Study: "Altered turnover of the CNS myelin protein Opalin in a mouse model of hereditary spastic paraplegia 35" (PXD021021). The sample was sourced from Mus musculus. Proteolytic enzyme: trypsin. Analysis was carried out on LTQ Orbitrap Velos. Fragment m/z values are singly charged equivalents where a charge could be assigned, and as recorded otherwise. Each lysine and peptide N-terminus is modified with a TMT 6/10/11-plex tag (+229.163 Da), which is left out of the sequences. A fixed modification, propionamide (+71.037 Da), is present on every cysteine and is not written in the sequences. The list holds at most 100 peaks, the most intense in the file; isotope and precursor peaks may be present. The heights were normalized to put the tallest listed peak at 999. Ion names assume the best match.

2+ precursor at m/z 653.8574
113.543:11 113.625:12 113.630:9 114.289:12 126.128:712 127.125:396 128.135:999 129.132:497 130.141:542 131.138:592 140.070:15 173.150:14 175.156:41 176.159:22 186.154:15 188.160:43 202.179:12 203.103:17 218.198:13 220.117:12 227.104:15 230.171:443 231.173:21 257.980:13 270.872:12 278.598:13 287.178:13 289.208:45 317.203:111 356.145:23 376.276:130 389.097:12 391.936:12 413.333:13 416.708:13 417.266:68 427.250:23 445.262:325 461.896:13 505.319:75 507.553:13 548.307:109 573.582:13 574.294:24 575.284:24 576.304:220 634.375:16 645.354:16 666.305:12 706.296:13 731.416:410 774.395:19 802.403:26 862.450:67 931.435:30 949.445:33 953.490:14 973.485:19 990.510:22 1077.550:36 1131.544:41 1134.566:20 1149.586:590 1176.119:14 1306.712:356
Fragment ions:
| m/z | ion |
|---|---|
| 376.28 | y1 +K |
| 505.32 | y2 +E |
| 731.42 | y4 +PE |
| 862.45 | y5 +M |
| 990.51 | y6 +Q |
| 317.20 | b1 +S |
| 445.26 | b2 +Q |
| 576.30 | b3 +M |
| 802.40 | b5 +PE |
| 931.44 | b6 +E |
| 973.49 | y6-NH3 |
| 427.25 | b2-H2O |
| 289.21 | a1 |
| 417.27 | a2 |
| 548.31 | a3 |
| 645.35 | prec-NH3++ |
| 1306.71 | prec |
| 227.10 | PE internal |
| 356.15 | PEE internal |
| 230.17 | tag ion |
| 126.13 | tag reporter |
| 127.13 | tag reporter |
| 128.14 | tag reporter |
| 129.13 | tag reporter |
| 130.14 | tag reporter |
| 131.14 | tag reporter |
| 231.17 | tag ion M+1 |
Interpretation: SQMPEEK 98%
Modified residues: only the fixed ones
Molecular formula: C50[13C]8H97N11[15N]2O18S
Calculated mass: 1305.7004 Da
Matched intensity: 84%
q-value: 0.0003
Protein: Plasma membrane calcium-transporting ATPase 2 (Atp2b2, Q9R0K7)
Protein positions: 544-550
Organism: Mus musculus
Neutral mass: 1305.700 Da